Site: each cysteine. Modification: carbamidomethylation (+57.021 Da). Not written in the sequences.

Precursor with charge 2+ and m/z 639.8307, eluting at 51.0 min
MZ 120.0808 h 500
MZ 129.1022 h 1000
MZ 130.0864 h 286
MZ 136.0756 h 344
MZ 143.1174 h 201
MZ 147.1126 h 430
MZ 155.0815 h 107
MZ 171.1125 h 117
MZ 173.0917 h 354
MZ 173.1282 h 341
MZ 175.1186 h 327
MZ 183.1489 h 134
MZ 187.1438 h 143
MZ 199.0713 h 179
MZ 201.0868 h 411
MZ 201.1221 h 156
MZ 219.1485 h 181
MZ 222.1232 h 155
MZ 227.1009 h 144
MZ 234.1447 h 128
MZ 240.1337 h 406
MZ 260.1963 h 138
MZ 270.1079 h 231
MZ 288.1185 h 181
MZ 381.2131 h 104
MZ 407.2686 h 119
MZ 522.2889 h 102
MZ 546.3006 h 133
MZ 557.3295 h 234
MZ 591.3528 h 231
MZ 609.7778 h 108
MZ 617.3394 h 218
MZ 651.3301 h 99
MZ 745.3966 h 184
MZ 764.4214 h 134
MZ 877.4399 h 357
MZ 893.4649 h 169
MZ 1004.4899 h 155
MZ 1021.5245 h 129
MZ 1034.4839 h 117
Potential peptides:
1. EKQELEDFLK (99%)
Mods: none; Elemental formula: C57H91N13O20; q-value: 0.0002; Protein match: Rab GTPase-binding effector protein 1 (Rabep1, O35551); Protein positions: 577-586; Observed mass: 1277.647 Da
Fragment annotation:
MZ 120.0808 h 500 assignment imm. F
MZ 129.1022 h 1000 assignment y1-H2O
MZ 130.0864 h 286 assignment y1-NH3
MZ 136.0756 h 344 assignment unknown
MZ 143.1174 h 201 assignment unknown
MZ 147.1126 h 430 assignment y1
MZ 155.0815 h 107 assignment unknown
MZ 171.1125 h 117 assignment unknown
MZ 173.0917 h 354 assignment unknown
MZ 173.1282 h 341 assignment unknown
MZ 175.1186 h 327 assignment unknown
MZ 183.1489 h 134 assignment unknown
MZ 187.1438 h 143 assignment unknown
MZ 199.0713 h 179 assignment unknown
MZ 201.0868 h 411 assignment unknown
MZ 201.1221 h 156 assignment unknown
MZ 219.1485 h 181 assignment unknown
MZ 222.1232 h 155 assignment unknown
MZ 227.1009 h 144 assignment unknown
MZ 234.1447 h 128 assignment unknown
MZ 240.1337 h 406 assignment b2-H2O
MZ 260.1963 h 138 assignment y2
MZ 270.1079 h 231 assignment unknown
MZ 288.1185 h 181 assignment unknown
MZ 381.2131 h 104 assignment unknown
MZ 407.2686 h 119 assignment y3
MZ 522.2889 h 102 assignment y4
MZ 546.3006 h 133 assignment unknown
MZ 557.3295 h 234 assignment unknown
MZ 591.3528 h 231 assignment unknown
MZ 609.7778 h 108 assignment unknown
MZ 617.3394 h 218 assignment unknown
MZ 651.3301 h 99 assignment y5
MZ 745.3966 h 184 assignment unknown
MZ 764.4214 h 134 assignment y6
MZ 877.4399 h 357 assignment unknown
MZ 893.4649 h 169 assignment y7
MZ 1004.4899 h 155 assignment y8-NH3
MZ 1021.5245 h 129 assignment y8
MZ 1034.4839 h 117 assignment unknown

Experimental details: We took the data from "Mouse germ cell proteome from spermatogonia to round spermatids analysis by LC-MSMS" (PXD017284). Sample: Mus musculus. Lysis in urea/thiourea/SDS buffer, DTT reduction, IAM alkylation, trypsin digestion; high-pH reversed-phase fractionation into five fractions; Ultimate 3000 nanoLC with Q Exactive HF data-dependent MS/MS. The sample: material: male germ cells; time: round spermatids; fraction: fraction 1. enzyme=trypsin. These are HCD spectra acquired on Q Exactive HF.